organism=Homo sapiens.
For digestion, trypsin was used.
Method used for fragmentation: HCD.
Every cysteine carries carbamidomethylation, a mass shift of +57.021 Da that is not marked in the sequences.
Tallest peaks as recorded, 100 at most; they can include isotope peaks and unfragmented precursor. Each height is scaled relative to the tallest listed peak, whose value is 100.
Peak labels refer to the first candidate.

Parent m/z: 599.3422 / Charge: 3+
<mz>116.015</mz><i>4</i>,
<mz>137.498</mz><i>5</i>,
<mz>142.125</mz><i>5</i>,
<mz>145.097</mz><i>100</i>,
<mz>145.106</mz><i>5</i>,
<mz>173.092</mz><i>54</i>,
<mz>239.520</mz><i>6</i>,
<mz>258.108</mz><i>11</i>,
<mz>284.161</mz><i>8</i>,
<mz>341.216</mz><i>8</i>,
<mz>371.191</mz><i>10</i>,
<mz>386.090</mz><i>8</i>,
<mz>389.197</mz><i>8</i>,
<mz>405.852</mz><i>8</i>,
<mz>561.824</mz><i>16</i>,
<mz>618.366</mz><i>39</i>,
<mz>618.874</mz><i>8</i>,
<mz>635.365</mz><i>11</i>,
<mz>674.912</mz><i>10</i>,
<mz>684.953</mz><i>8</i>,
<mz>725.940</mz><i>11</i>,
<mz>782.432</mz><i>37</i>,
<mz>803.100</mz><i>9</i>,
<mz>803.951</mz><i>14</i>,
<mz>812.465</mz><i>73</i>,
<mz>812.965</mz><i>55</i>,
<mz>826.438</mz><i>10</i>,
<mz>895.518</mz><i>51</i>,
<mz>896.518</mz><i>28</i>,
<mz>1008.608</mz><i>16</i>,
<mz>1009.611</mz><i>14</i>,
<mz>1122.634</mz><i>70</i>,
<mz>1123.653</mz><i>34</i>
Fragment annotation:
a2 145.097
y14++ 812.465
y9 1122.634
y14++ isotope 812.965
b2 173.092
y7 895.518
y10++ 618.366
y6 782.432
y7 isotope 896.518
y9++ 561.824
y8 1008.608
y8 isotope 1009.611
y14-NH3++ 803.951
y5 635.365
y11++ 674.912
internal LLN 341.216
Proposed sequence: TASSTLLNILFRFGQK
Estimated confidence: 99%
Modified residues: none
Theoretical neutral mass: 1794.9992 Da
Intensity explained: 79%
From protein: Galactosylceramide sulfotransferase (GAL3ST1, Q99999)
Precursor neutral mass: 1795.005 Da